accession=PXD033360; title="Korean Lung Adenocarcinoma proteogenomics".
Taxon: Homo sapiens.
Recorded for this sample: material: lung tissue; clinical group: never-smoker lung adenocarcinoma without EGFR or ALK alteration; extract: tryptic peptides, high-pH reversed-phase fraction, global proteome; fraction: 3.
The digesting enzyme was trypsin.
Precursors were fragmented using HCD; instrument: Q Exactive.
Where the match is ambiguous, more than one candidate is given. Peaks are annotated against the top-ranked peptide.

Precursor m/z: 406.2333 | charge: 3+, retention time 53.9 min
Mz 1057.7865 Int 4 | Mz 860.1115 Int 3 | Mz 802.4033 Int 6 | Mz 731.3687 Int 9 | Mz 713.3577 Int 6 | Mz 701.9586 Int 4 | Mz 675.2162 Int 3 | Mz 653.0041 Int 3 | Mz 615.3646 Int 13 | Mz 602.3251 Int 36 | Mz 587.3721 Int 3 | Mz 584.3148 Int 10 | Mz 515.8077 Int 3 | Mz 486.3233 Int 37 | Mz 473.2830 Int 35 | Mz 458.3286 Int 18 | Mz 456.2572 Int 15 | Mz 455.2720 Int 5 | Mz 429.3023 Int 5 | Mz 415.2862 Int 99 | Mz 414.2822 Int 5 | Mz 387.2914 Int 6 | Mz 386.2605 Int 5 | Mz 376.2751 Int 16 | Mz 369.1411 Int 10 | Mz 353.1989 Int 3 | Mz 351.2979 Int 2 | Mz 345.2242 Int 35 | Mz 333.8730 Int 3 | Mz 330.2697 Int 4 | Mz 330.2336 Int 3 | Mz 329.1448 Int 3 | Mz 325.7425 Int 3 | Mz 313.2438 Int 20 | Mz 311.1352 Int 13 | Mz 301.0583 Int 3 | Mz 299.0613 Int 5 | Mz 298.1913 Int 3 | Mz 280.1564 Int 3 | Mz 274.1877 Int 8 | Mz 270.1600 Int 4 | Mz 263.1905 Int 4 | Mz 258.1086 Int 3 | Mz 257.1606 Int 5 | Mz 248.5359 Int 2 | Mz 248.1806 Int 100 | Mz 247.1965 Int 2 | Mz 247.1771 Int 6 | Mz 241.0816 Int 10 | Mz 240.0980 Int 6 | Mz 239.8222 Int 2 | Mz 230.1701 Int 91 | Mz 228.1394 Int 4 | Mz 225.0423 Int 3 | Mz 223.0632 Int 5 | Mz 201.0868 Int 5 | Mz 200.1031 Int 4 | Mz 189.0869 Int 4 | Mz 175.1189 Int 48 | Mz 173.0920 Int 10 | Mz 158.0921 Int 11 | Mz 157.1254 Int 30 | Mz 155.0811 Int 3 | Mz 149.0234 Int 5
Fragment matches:
158.0921	y1-17
173.0920	internal AE-28
175.1189	y1
200.1031	internal QA
201.0868	internal AE
230.1701	cleaved tag
240.0980	internal EQ-18
257.1606	y2-17
258.1086	internal EQ
274.1877	y2
311.1352	internal EQA-18
329.1448	internal EQA
345.2242	y3
387.2914	a2
415.2862	b2
429.3023	internal K(tmt)A
455.2720	y4-18
456.2572	y4-17
458.3286	a3
473.2830	y4
486.3233	b3
584.3148	y5-18
587.3721	a4
602.3251	y5
615.3646	b4
713.3577	y6-18
731.3687	y6
802.4033	y7
Suggested sequence: GK(tmt)AEEQAVR
ID confidence: 99%
Formula: C48[13C]4H90N15[15N]O17
Calculated monoisotopic mass: 1215.6774 Da
Share of listed intensity explained: 65%
Bonds covered: 7 of 8
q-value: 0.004
Protein match: Plectin (PLEC, Q15149)
Order not fixed by the main ion series: G1-K2